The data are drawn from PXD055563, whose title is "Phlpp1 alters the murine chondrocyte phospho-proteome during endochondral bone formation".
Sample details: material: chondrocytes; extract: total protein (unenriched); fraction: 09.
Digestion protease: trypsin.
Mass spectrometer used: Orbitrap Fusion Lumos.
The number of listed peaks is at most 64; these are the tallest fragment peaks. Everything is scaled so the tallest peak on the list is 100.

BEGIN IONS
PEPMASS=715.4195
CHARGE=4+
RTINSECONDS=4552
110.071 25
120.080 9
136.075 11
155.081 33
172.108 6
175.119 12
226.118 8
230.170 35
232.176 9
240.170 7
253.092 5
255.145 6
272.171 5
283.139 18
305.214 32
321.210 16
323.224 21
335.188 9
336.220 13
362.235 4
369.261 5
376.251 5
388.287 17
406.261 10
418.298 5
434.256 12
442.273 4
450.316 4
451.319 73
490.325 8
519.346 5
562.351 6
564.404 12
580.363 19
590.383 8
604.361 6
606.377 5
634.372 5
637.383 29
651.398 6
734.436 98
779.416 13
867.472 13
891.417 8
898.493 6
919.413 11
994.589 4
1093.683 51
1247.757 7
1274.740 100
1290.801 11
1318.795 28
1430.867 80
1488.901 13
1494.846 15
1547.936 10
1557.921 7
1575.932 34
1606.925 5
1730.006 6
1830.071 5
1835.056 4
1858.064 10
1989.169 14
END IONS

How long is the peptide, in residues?
Its length is 21 residues.

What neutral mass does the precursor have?
That works out to 2857.649 Da: (m/z − 1.00728) × 4.

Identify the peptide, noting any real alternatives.
(tmtpro)-EGIGK(tmtpro)PGAIGSPGQPGIPGEK(tmtpro)
Estimated confidence: 0.99
Other contenders: none found

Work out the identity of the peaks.
| m/z | ion |
|---|---|
| 226.118 | internal-PGA |
| 283.139 | internal-PGQ |
| 305.214 | tag ion |
| 406.261 | a1 |
| 434.256 | b1 |
| 451.319 | y1 |
| 562.351 | y2-18 |
| 580.363 | y2 |
| 604.361 | b3 |
| 637.383 | y3 |
| 734.436 | y4 |
| 1093.683 | b5 |
| 1247.757 | b7 |
| 1290.801 | a8 |
| 1318.795 | b8 |
| 1488.901 | b10 |
| 1547.936 | a11 |
| 1557.921 | b11-18 |
| 1575.932 | b11 |
| 1730.006 | b13 |
| 1830.071 | a14 |
| 1858.064 | b14 |